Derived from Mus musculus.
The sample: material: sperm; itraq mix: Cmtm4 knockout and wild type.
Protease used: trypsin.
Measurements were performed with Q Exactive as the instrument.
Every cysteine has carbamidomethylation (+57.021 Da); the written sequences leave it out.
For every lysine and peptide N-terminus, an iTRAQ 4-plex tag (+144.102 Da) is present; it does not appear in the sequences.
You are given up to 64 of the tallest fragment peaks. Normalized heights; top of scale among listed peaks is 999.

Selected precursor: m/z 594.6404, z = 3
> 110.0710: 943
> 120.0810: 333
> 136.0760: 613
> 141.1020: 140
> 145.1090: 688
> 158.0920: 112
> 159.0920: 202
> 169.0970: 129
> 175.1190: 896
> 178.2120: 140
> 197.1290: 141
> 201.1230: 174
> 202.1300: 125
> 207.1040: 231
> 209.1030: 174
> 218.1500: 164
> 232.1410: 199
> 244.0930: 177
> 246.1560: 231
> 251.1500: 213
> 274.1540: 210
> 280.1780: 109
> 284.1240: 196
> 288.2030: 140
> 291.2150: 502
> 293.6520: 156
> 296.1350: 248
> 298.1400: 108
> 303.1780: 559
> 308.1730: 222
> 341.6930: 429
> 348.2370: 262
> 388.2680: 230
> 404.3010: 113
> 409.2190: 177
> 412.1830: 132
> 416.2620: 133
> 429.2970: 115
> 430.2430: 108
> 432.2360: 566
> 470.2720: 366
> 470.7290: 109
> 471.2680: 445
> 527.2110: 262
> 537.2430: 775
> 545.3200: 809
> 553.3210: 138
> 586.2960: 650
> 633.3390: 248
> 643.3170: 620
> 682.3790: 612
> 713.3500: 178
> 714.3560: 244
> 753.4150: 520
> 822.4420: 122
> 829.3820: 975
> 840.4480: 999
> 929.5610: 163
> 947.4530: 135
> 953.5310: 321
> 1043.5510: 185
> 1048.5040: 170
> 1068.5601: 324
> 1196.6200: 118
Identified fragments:
175.12 → y1
246.16 → y2
432.24 → y3
545.32 → y4
682.38 → y5
341.69 → y5^2
753.42 → y6
840.45 → y7
953.53 → y8
1068.56 → y9
1196.62 → y11
232.14 → b1
303.18 → b2
471.27 → b4
586.30 → b5
643.32 → b6
714.36 → b7
829.38 → b8
158.09 → y1-NH3
822.44 → y7-H2O
141.10 → int. AP-CO
169.10 → int. AP
201.12 → int. LS
209.10 → int. AH
244.09 → int. ADG
251.15 → int. HL
284.12 → int. PAD
296.14 → int. SAH
409.22 → int. LSAH
412.18 → int. PADGA
527.21 → int. PADGAD
110.07 → immonium H
159.09 → immonium W
145.11 → cleaved tag
Ranking: {"SAPADGADLSAHLWAR": 0.99}
Modified residues: only the fixed ones; Calculated monoisotopic mass: 1780.8978 Da; Precursor error: +0.9 ppm; Explained intensity: 67%; Cleavages seen: 14 of 15; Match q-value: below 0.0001; Protein: 5'-nucleotidase domain containing 2 (Nt5dc2, A0A2I3BR81); Protein positions: 49-64; Taxon: Mus musculus; Precursor neutral mass: 1780.899 Da; Residues whose order the peaks leave open: P3-A4